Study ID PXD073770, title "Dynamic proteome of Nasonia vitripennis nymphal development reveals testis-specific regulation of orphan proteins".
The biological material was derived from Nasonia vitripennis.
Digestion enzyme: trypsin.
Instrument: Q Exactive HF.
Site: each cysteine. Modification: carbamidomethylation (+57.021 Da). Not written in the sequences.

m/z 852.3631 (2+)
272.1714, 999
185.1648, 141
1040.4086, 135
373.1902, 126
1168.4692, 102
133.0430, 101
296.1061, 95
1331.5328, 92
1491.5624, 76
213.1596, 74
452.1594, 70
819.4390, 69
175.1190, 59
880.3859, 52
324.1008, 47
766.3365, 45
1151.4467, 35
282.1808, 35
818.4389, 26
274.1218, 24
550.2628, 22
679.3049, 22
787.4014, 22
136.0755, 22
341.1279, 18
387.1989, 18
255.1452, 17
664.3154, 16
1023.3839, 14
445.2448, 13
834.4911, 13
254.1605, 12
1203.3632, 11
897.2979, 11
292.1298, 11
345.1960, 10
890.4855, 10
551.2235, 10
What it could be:
1. VICYQCNSEYDPR (99%)
Modifications: only the fixed ones | Mass error: +2.2 ppm | Backbone bonds with an ion: 11 of 12 | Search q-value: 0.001 | Peptide ends: one end was not made by the enzyme | Order not fixed by the main ion series: V1-I2
Annotation: 133.0430 imm. C(cam) | 136.0755 imm. Y | 175.1190 y1 | 185.1648 a2 | 213.1596 b2 | 254.1605 y2-18 | 255.1452 y2-17 | 272.1714 y2 | 274.1218 IC internal | 292.1298 YQ internal | 296.1061 CY-28 internal | 324.1008 CY internal | 345.1960 a3 | 373.1902 b3 | 387.1989 y3 | 452.1594 CYQ internal | 550.2628 y4 | 664.3154 b5 | 679.3049 y5 | 766.3365 y6 | 880.3859 y7 | 1023.3839 y8-17 | 1040.4086 y8 | 1151.4467 y9-17 | 1168.4692 y9 | 1331.5328 y10 | 1491.5624 y11